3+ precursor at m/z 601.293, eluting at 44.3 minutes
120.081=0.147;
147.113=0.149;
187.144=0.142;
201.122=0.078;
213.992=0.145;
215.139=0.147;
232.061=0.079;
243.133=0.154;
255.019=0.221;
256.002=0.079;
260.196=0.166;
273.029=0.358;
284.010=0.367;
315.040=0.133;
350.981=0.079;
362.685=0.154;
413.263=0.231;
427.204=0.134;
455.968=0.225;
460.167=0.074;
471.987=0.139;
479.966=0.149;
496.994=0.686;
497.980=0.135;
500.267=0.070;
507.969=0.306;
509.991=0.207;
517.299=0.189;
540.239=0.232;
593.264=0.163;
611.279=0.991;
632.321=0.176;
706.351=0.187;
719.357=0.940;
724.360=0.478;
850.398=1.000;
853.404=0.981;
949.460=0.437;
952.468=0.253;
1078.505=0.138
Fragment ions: y1 (147.113) | y2 (260.196) | y4 (517.299) | y5 (632.321) | y6 (719.357) | y7 (850.398) | y8 (949.460) | y9 (1078.505) | b5 (540.239) | b6 (611.279) | b7 (724.360) | b7++ (362.685) | b8 (853.404) | b8++ (427.204) | b9 (952.468) | y4-NH3 (500.267) | b6-H2O (593.264) | b7-H2O (706.351) | internal SI (201.122) | internal LE-CO (215.139) | internal LE (243.133) | internal SDQE (460.167)
Peptide: HSSIDALEVMSDQELK
Confidence in the match: 0.99
Modified residues: none
Chemical formula: C75H124N20O29S
Calculated monoisotopic mass: 1800.8564 Da
Explained intensity: 66%
Cleavages seen: 10 of 15
From protein: Tyrosine--tRNA ligase, mitochondrial (YARS2, Q9Y2Z4)
Residues: 375-390
Order not fixed by the main ion series: H1-D5, Q13-E14

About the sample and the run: The origin of the sample is Homo sapiens. For these spectra the fragmentation method was HCD.